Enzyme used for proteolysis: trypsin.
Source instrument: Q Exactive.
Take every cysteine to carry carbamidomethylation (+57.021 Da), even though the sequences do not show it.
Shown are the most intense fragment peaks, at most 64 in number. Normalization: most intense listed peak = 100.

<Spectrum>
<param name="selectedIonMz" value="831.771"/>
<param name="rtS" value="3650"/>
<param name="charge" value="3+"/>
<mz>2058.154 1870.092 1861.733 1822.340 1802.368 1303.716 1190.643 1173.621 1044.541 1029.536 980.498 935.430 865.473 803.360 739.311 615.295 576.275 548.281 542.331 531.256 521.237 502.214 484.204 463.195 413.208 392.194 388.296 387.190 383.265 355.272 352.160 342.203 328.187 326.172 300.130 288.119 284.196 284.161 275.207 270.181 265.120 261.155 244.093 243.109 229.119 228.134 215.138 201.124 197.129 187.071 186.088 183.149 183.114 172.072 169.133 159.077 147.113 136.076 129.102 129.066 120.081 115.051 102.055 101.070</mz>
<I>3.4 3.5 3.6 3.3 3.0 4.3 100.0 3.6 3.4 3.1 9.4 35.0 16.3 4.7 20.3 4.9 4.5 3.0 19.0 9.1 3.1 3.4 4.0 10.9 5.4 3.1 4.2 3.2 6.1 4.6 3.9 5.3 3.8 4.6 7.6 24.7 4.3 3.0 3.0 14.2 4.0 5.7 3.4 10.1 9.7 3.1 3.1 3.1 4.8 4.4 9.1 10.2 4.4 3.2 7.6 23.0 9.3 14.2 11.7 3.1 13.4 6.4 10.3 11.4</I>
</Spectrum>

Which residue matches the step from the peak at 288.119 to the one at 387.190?
Between the peaks lies a gap of 99.071, matching valine (V), for which the residue mass is 99.068.

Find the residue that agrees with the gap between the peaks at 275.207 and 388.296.
The interval measures 113.089 and matches leucine or isoleucine (L/I), residue mass 113.084.

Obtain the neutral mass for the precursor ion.
2492.291 Da [(m/z − 1.00728) × 3].

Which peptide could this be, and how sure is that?
TGEVDLIYGGGQIPLDSFNELKK
P(correct): 99%
Could also be: n/a

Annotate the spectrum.
101.070 = imm(Q) | 102.055 = imm(E) | 115.051 = int(GG) | 120.081 = imm(F) | 129.102 = y1-18 | 136.076 = imm(Y) | 147.113 = y1 | 159.077 = b2 | 172.072 = int(GGG) | 186.088 = int(GQ) | 187.071 = int(GE) | 201.124 = int(EV-28) | 229.119 = int(EV) | 243.109 = int(GGQ) | 244.093 = int(NE) | 275.207 = y2 | 288.119 = b3 | 300.130 = int(GGGQ) | 326.172 = int(PLD) | 328.187 = int(VDL) | 342.203 = int(DLI) | 387.190 = b4 | 388.296 = y3 | 484.204 = b5-18 | 502.214 = b5 | 615.295 = b6 | 865.473 = y7 | 980.498 = y8 | 1173.621 = y10-17 | 1190.643 = y10 | 1303.716 = y11